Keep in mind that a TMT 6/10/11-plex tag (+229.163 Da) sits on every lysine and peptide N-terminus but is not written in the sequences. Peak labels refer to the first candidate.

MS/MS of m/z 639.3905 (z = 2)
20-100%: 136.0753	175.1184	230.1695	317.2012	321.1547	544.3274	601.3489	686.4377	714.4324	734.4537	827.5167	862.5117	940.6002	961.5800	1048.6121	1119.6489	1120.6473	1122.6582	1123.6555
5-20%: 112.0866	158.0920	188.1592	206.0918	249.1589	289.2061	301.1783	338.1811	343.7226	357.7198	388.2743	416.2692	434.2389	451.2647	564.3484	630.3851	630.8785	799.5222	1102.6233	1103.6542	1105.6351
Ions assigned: 175.1184: y1+; 338.1811: y2+; 451.2647: y3+; 564.3484: y4+; 734.4537: y6+; 862.5117: y7+; 961.5800: y8+; 317.2012: b1+; 416.2692: b2+; 544.3274: b3+; 601.3489: b4+; 714.4324: b5+; 827.5167: b6+; 940.6002: b7+; 1103.6542: b8+; 158.0920: y1-NH3+; 321.1547: y2-NH3+; 434.2389: y3-NH3+; 289.2061: a1+; 388.2743: a2+; 686.4377: a5+; 799.5222: a6+; 630.3851: parent-H2O++; 630.8785: parent-NH3++; 112.0866: Imm-R-NH3; 136.0753: Imm-Y; 230.1695: intact tag
Possible sequences:
1. SVQGIIIYR (confidence 0.99)
Molecular formula: C56[13C]4H101N14[15N]O15
Mass error: -3.3 ppm
Intensity explained: 67%
Bond coverage: 8 of 8
Neutral mass: 1276.766 Da
Specificity: one end was not made by the enzyme
Order taken from the database: none

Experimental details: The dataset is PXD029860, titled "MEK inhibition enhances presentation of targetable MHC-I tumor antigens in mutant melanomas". Taxon: Homo sapiens. Sample conditions: strain: SK-MEL-28; material: melanoma cells. The protease here was trypsin. These are HCD spectra acquired on Orbitrap Exploris 480.